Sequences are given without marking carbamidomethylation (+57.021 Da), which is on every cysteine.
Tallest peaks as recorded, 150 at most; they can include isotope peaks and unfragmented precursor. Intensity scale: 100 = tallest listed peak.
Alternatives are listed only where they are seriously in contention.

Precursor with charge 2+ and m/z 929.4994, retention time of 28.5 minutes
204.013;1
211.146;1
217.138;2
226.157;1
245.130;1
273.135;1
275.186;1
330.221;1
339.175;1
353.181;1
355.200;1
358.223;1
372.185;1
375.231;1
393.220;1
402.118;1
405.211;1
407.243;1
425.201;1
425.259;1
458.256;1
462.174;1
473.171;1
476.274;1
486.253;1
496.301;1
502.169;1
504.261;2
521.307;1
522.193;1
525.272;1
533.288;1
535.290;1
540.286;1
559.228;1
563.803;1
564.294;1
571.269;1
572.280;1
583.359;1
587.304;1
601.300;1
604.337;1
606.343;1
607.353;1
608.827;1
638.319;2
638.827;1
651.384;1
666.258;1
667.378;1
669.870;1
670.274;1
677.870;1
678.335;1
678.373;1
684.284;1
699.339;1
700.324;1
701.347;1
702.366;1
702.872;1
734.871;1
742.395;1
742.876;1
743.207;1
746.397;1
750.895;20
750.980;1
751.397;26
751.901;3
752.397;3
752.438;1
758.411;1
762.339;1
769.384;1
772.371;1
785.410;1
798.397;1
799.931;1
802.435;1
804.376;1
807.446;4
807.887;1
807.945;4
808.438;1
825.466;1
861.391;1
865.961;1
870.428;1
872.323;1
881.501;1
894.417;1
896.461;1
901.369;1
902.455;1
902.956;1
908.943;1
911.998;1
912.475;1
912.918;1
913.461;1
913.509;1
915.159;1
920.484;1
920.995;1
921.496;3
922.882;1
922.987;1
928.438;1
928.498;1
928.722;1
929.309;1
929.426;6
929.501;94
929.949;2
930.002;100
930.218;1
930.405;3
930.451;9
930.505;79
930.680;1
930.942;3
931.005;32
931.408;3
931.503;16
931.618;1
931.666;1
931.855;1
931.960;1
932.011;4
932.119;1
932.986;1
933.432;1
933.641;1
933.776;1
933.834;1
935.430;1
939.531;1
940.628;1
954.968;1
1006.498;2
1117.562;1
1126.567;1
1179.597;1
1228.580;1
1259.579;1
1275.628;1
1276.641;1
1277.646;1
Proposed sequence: MIIPKPTASSSQLEIDK
Match confidence: secure
Modified residues: none
Elemental formula: C81H140N20O27S
Monoisotopic mass: 1856.9918 Da
Precursor error: -4.0 ppm
Bond coverage: 8 of 16
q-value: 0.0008
Precursor neutral mass: 1856.984 Da
Residues whose order the peaks leave open: M1-I2, P6-A8, S10-L13, I15-K17
Peak annotations: [(217.138, "a(2)"), (245.130, "b(2)"), (330.221, "a(3)"), (375.231, "y(3)"), (486.253, "y(4)-H2O"), (504.261, "y(4)"), (583.359, "b(5)"), (638.319, "y(12)^2+"), (638.827, "y(12)^2+ 13C"), (677.870, "b(13)^2+"), (678.373, "b(13)^2+ 13C"), (702.366, "y(13)^2+"), (702.872, "y(13)^2+ 13C"), (742.395, "b(14)^2+"), (750.895, "y(14)^2+"), (751.397, "y(14)^2+ 13C"), (751.901, "y(14)^2+ 13C2"), (752.397, "y(14)^2+ 13C3"), (807.446, "y(15)^2+"), (807.945, "y(15)^2+ 13C"), (902.455, "y(8)-NH3"), (920.484, "precursor-H2O^2+"), (929.501, "precursor^2+"), (930.002, "precursor^2+ 13C"), (939.531, "b(9)"), (1006.498, "y(9)"), (1275.628, "y(12)")]

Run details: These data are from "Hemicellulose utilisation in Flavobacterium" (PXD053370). The sample is from Flavobacterium sp. F52. Whole-cell proteomics of Flavobacterium strains grown on xyloglucan versus glucose as sole carbon source to identify the machinery for xyloglucan utilisation. Triplicate cultures were compared by label-free quantification, revealing an induced polysaccharide utilisation locus (XyGUL). Recorded for this sample: strain: DSM2064 (UW101); material: whole cells; medium: minimal A medium with xyloglucan. Proteolysis: trypsin. Acquisition was done on Orbitrap Fusion.